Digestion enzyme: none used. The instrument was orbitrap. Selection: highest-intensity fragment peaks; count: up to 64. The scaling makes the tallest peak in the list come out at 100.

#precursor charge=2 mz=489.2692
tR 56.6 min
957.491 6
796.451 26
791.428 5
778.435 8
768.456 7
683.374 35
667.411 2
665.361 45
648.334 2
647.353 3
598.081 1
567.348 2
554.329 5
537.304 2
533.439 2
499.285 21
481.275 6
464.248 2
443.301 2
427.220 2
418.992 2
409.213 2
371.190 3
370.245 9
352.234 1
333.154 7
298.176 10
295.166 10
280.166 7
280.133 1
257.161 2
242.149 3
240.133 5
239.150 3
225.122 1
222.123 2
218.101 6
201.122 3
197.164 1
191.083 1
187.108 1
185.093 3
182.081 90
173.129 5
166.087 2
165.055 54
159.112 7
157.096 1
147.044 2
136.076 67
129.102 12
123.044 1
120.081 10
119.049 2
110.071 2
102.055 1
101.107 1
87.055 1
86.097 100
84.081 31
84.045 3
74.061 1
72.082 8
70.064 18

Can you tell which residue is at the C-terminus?
Y, tyrosine.

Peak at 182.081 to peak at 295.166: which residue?
Spacing 113.085 -> leucine or isoleucine (L/I), residue mass 113.084.

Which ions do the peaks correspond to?
182.081 -> y1, 295.166 -> y2, 257.161 -> b2, 370.245 -> b3, 499.285 -> b4, 683.374 -> b6, 796.451 -> b7, 239.150 -> b2-H2O, 240.133 -> b2-NH3, 352.234 -> b3-H2O, 481.275 -> b4-H2O, 665.361 -> b6-H2O, 101.107 -> a1, 157.096 -> int PS-CO, 173.129 -> int SL-CO, 185.093 -> int PS, 201.122 -> int SL, 242.149 -> int QI, 280.166 -> int PSL-H2O, 298.176 -> int PSL, 371.190 -> int QIE, 427.220 -> int IEPS, 70.064 -> imm P, 84.045 -> imm E-H2O, 84.081 -> imm K-NH3, 86.097 -> imm L/I, 102.055 -> imm E, 136.076 -> imm Y

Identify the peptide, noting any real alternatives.
KQIEPSLY [strong, 95%]

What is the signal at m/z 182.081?
You are looking at y1 at m/z 182.081, which corresponds to the last residue (Y), charge 1+.